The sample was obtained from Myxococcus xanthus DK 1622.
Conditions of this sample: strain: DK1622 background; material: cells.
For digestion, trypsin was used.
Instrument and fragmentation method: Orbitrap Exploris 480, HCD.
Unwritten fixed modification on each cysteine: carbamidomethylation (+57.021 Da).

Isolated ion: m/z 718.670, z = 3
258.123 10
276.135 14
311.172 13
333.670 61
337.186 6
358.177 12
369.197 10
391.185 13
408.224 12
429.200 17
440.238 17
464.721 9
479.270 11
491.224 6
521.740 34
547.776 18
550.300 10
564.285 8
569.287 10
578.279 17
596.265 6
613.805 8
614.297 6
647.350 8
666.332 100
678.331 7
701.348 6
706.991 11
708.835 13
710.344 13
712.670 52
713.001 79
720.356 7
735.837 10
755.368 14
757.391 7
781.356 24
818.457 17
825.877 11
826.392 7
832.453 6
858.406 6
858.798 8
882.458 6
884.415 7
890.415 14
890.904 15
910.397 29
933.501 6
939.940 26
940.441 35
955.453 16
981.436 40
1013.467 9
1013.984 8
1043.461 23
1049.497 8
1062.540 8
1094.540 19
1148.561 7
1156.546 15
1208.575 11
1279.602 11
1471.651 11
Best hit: QFVESFHANIAEDPEAHGR 99%
Modified residues: none; Elemental formula: C94H136N28O31; Monoisotopic mass: 2152.9926 Da; Bond coverage: 15 of 18; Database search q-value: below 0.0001; Protein: Transcriptional regulator, TetR family (MXAN_0090, Q1DG50); Location: 75-93; Protein's organism: Myxococcus xanthus; Precursor neutral mass: 2152.988 Da; Stretches of unproven order: S5-F6, H17-R19
Peak annotations:
- b2-H2O, 258.123
- b2, 276.135
- y6^2, 333.670
- b3-NH3, 358.177
- y3, 369.197
- y7^2, 391.185
- b7-H2O^2, 429.200
- y4, 440.238
- b8-H2O^2, 464.721
- y9^2, 491.224
- b9-H2O^2, 521.740
- y10^2, 547.776
- y5, 569.287
- b10-H2O^2, 578.279
- y11-NH3^2, 596.265
- b11-H2O^2, 613.805
- b11-NH3^2, 614.297
- y6, 666.332
- b12-H2O^2, 678.331
- y13^2, 708.835
- p-H2O^3, 712.670
- p-NH3^3, 713.001
- b13-H2O^2, 735.837
- y7, 781.356
- y15^2, 825.877
- b16-H2O^2, 884.415
- y16^2, 890.415
- y8, 910.397
- y17^2, 939.940
- y17^2 isotope, 940.441
- y9, 981.436
- y18^2, 1013.467
- b9-NH3, 1043.461
- y10, 1094.540
- b10-NH3, 1156.546
- y11, 1208.575
- y12, 1279.602
- b13-NH3, 1471.651